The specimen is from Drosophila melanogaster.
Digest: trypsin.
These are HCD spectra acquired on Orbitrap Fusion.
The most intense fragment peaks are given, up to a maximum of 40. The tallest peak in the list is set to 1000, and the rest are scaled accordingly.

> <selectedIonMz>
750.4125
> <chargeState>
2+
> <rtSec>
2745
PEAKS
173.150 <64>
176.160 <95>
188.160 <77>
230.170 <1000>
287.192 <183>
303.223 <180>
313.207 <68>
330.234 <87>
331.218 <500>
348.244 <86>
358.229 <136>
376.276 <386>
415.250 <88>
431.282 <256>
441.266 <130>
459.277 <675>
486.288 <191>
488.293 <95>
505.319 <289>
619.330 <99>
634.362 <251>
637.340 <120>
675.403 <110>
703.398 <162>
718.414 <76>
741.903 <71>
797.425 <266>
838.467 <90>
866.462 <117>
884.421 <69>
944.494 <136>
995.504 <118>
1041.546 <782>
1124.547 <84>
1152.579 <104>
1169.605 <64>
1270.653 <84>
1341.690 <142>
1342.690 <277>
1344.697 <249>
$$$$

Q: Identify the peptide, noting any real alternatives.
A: [TMT6plex]-TQPFYEEK[TMT6plex] - almost certain, 99%

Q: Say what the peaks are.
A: 230.17 -> intact tag; 1041.55 -> y6; 459.28 -> b2; 331.22 -> b1; 376.28 -> y1; 505.32 -> y2; 797.43 -> y4; 431.28 -> a2; 634.36 -> y3; 303.22 -> a1; 703.40 -> b4; 944.49 -> y5; 441.27 -> b2-H2O; 995.50 -> b6; 866.46 -> b5; 675.40 -> a4; 1152.58 -> y7-NH3; 488.29 -> y2-NH3; 838.47 -> a5; 1124.55 -> b7; 741.90 -> precursor-NH3²⁺; 1169.61 -> y7